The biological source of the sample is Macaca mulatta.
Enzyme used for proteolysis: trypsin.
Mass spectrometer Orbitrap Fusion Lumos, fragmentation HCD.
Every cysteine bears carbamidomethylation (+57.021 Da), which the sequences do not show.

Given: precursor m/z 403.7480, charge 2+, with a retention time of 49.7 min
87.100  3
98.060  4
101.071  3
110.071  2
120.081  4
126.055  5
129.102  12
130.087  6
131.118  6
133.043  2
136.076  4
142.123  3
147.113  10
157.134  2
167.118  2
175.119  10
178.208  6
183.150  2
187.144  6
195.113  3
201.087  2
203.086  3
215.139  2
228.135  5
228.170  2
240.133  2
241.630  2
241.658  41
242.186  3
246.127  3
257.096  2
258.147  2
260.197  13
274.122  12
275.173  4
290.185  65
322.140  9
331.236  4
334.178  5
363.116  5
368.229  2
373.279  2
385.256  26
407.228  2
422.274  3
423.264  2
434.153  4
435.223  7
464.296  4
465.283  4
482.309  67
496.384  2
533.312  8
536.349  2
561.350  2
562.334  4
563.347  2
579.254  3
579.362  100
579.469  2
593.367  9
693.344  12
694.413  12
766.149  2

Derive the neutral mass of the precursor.
Multiplying (m/z − 1.00728) by 2 gives a neutral mass of 805.481 Da.

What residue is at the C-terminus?
It is arginine (R).

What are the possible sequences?
GGLPPPLR (confidence 99%)

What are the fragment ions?
* 167.118 = int. PP-CO
* 175.119 = y1
* 195.113 = int. PP
* 228.135 = b3
* 241.658 = y4++
* 290.185 = y5++
* 368.229 = y3-NH3
* 385.256 = y3
* 464.296 = y4-H2O
* 465.283 = y4-NH3
* 482.309 = y4
* 562.334 = y5-NH3
* 579.362 = y5

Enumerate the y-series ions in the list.
y1, y3, y4 and y5.

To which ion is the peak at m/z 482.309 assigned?
Identity of m/z 482.309: y4 - the last 4 residues (PPLR), charge 1+.